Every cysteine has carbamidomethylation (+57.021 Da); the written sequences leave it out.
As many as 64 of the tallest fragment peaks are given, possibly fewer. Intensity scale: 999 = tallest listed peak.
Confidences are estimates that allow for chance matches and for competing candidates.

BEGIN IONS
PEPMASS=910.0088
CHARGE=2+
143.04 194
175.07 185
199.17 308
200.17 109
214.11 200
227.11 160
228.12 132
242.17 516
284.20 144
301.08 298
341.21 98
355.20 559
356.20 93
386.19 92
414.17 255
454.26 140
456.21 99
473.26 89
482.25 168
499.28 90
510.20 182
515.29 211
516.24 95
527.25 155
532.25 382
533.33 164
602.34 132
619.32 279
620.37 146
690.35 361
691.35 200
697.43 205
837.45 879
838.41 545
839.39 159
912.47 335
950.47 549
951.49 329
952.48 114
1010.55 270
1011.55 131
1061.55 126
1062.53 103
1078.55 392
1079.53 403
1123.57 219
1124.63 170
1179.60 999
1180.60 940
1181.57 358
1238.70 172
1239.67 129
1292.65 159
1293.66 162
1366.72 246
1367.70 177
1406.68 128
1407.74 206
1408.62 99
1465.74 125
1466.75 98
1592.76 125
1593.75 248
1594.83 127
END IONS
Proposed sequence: LIGENITQIFASPFLR, probability 99%
Chemical formula: C85H135N21O23; Theoretical neutral mass: 1818.0040 Da; Precursor mass error: -0.5 ppm; Intensity explained: 57%; Backbone bonds with an ion: 12 of 15; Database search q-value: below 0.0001; Source protein: Phosphoglycerate mutase (Tery_2127, Q113G3); Location: 49-64; Organism: Trichodesmium erythraeum; Observed mass: 1818.003 Da
Fragment annotation: y1 (175.07); a2 (199.17); b2 (227.11); b3 (284.20); a5 (499.28); b5-17 (510.20); y4-17 (515.29); y4-17 M+1 (516.24); b5 (527.25); y4 (532.25); y4 M+1 (533.33); y5-17 (602.34); y5 (619.32); y5 M+1 (620.37); y6 (690.35); y6 M+1 (691.35); y7 (837.45); y7 M+1 (838.41); y8 (950.47); y8 M+1 (951.49); y9-17 (1061.55); y9-17 M+1 (1062.53); y9 (1078.55); y10 (1179.60); y10 M+1 (1180.60); y11 (1292.65); y11 M+1 (1293.66); b13-18 (1366.72); y12 (1406.68); y14 (1592.76)

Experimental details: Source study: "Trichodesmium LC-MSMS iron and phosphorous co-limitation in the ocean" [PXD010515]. In terms of species, the sample is from Trichodesmium erythraeum IMS101. Enzyme used for proteolysis: trypsin. The data come from Orbitrap Fusion. The fragment scans are low resolution (about ±0.5 m/z).